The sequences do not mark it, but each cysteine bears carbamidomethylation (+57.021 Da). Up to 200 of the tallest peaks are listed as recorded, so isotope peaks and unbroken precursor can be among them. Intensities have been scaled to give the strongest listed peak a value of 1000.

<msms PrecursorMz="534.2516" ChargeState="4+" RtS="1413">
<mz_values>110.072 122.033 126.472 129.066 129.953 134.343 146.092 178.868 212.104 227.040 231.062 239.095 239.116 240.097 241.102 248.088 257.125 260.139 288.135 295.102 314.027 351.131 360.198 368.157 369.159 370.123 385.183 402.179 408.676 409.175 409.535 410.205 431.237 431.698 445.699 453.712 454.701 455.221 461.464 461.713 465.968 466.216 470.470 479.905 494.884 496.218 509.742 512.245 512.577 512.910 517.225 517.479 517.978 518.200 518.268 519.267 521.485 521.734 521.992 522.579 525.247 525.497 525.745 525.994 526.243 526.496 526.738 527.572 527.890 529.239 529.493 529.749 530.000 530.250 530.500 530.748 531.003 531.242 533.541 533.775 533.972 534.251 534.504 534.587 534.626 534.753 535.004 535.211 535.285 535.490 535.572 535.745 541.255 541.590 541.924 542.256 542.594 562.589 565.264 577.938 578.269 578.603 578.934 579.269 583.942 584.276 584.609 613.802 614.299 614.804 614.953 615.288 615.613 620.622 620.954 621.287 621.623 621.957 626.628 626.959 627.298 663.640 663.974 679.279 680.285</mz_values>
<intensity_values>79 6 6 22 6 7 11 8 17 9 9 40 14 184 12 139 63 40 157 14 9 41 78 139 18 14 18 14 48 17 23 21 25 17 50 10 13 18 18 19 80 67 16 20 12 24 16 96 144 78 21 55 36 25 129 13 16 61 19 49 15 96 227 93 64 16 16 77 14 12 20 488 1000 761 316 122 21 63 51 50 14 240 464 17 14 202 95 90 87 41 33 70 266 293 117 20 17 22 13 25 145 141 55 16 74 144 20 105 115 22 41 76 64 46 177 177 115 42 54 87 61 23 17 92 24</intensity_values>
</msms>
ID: QQQQSGN[+0.9840]HPITVHCSAGAGR (0.60); QQQQ[+0.9840]SGNHPITVHCSAGAGR (0.25)
Organism: Homo sapiens | Observed mass: 2132.977 Da
Peak annotations under the best match: imm. H (110.072), b(2)-H2O (239.116), b(2)-NH3 (240.097), b(2)-NH3 13C (241.102), b(2) (257.125), y(4) (360.198), b(3)-NH3 (368.157), b(3)-NH3 13C (369.159), b(3) (385.183), y(5) (431.237), b(4)-NH3 (496.218), y(15)+++ (512.245), y(15)+++ 13C (512.577), y(15)+++ 13C2 (512.910), y(6) (518.268), y(6) 13C (519.267), precursor-H2O++++ (529.749), precursor-NH3++++ (530.000), precursor-NH3++++ 13C (530.250), precursor-NH3++++ 13C2 (530.500), precursor-NH3++++ 13C3 (530.748), precursor++++ (534.251), precursor++++ 13C (534.504), precursor++++ 13C2 (534.753), precursor++++ 13C3 (535.004), y(16)+++ (541.255), y(16)+++ 13C (541.590), y(16)+++ 13C2 (541.924), y(16)+++ 13C3 (542.256), y(17)+++ (583.942), y(17)+++ 13C (584.276), y(17)+++ 13C2 (584.609), y(18)+++ (626.628), y(18)+++ 13C (626.959), y(18)+++ 13C2 (627.298)

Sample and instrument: Origin (species): Homo sapiens. Enzymatic digestion was performed using trypsin. Dissociation method: HCD.